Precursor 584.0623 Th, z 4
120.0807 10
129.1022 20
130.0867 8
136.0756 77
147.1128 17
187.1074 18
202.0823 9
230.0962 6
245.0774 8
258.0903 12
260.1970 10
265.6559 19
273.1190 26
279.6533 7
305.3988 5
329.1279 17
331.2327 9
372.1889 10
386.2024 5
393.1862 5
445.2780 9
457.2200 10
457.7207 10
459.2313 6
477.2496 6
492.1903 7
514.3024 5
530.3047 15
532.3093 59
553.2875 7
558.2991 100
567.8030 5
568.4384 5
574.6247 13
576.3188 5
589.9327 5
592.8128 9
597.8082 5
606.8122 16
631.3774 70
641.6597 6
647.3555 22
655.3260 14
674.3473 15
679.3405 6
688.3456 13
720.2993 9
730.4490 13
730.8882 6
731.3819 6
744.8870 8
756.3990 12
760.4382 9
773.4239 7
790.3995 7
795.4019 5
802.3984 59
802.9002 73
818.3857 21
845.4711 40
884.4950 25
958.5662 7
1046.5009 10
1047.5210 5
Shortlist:
  TNRSVPTKPC[+57.0215]AYIDVVSNALK - near certain
Modified residues: carbamidomethylation on C10 | Chemical formula: C101H169N29O32S | Backbone bonds with an ion: 14 of 20 | Protein: Conserved oligomeric Golgi complex subunit 2 (LOC113498660, A0A7E5W2Q7) | Protein positions: 552-572 | Order not fixed by the main ion series: T1-S4, P6-T7, P9-A11
Peak assignments:
120.0807 10 "?"
129.1022 20 "y1-H2O"
130.0867 8 "y1-NH3"
136.0756 77 "imm(Y)"
147.1128 17 "y1"
187.1074 18 "int(SV)"
202.0823 9 "int(SN)"
230.0962 6 "int(PC[+57.0215]-CO)"
245.0774 8 "?"
258.0903 12 "int(PC[+57.0215])"
260.1970 10 "y2"
265.6559 19 "?"
273.1190 26 "int(SNA)"
279.6533 7 "b5++"
305.3988 5 "?"
329.1279 17 "int(PC[+57.0215]A)"
331.2327 9 "y3"
372.1889 10 "int(VSNA)"
386.2024 5 "int(SNAL)"
393.1862 5 "?"
445.2780 9 "y4"
457.2200 10 "int(KPC[+57.0215]A)"
457.7207 10 "?"
459.2313 6 "b4"
477.2496 6 "?"
492.1903 7 "int(PC[+57.0215]AY)"
514.3024 5 "y5-H2O"
530.3047 15 "a5"
532.3093 59 "y5"
553.2875 7 "?"
558.2991 100 "b5"
567.8030 5 "?"
568.4384 5 "?"
574.6247 13 "?"
576.3188 5 "?"
589.9327 5 "?"
592.8128 9 "?"
597.8082 5 "b11-H2O++"
606.8122 16 "b11++"
631.3774 70 "y6"
641.6597 6 "?"
647.3555 22 "?"
655.3260 14 "int(PTKPC[+57.0215]A)"
674.3473 15 "?"
679.3405 6 "b12-H2O++"
688.3456 13 "b12++"
720.2993 9 "int(PC[+57.0215]AYID)"
730.4490 13 "y7"
730.8882 6 "?"
731.3819 6 "?"
744.8870 8 "b13++"
756.3990 12 "b7"
760.4382 9 "?"
773.4239 7 "?"
790.3995 7 "?"
795.4019 5 "?"
802.3984 59 "b14++"
802.9002 73 "b14++ M+1"
818.3857 21 "?"
845.4711 40 "y8"
884.4950 25 "b8"
958.5662 7 "y9"
1046.5009 10 "?"
1047.5210 5 "?"

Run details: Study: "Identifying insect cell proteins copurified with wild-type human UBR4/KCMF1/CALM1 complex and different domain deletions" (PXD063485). Sample source (organism): Trichoplusia ni. The sample: strain: High Five cells; material: purified recombinant human UBR4/KCMF1/CALM1 complex with copurified insect proteins; extract: HisTrap affinity and size-exclusion purification. Cleaved with trypsin. Instrument = Orbitrap Exploris 480; fragmentation = HCD.